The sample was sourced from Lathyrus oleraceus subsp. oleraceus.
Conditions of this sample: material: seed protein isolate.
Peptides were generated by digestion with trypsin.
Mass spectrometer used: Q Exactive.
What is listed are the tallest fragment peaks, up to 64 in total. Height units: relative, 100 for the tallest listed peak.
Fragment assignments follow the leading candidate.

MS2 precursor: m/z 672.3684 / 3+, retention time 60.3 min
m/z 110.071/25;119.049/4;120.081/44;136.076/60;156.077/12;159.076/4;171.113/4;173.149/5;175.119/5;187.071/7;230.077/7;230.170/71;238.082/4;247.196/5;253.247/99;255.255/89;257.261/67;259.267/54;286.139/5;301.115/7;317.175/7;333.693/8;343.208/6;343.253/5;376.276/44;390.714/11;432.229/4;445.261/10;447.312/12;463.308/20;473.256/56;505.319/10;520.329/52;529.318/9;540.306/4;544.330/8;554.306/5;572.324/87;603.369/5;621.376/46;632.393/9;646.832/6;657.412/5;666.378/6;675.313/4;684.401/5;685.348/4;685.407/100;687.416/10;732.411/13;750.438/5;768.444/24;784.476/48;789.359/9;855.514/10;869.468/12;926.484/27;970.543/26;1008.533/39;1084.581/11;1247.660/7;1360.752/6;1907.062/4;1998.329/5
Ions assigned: 376.28: y1 +K(+229.16), 463.31: y2 +S, 520.33: y3 +G, 621.38: y4 +T, 768.44: y5 +F, 473.26: b2 +(+229.16)-NE, 572.32: b3 +V, 685.41: b4 +I, 784.48: b5 +V, 855.51: b6 +A, 970.54: b7 +D, 1084.58: b8 +N, 603.37: y4-H2O, 750.44: y5-H2O, 445.26: a2, 544.33: a3, 657.41: a4, 159.08: int TG, 171.11: int VA, 187.07: int AD, 230.08: int DN, 286.14: int VAD, 301.12: int ADN, 120.08: F immonium, 136.08: Y immonium, 230.17: cleaved tag
Peptide: (+229.16)-NEVIVADNYFTGSK(+229.16)
Match probability: 99%
Modified residues: a TMT 6/10/11-plex tag on the N-terminus and a TMT 6/10/11-plex tag on K14
Elemental formula: C85[13C]8H145N19[15N]2O28
Calculated monoisotopic mass: 2014.0777 Da
Cleavages seen: 12 of 13
Precursor neutral mass: 2014.083 Da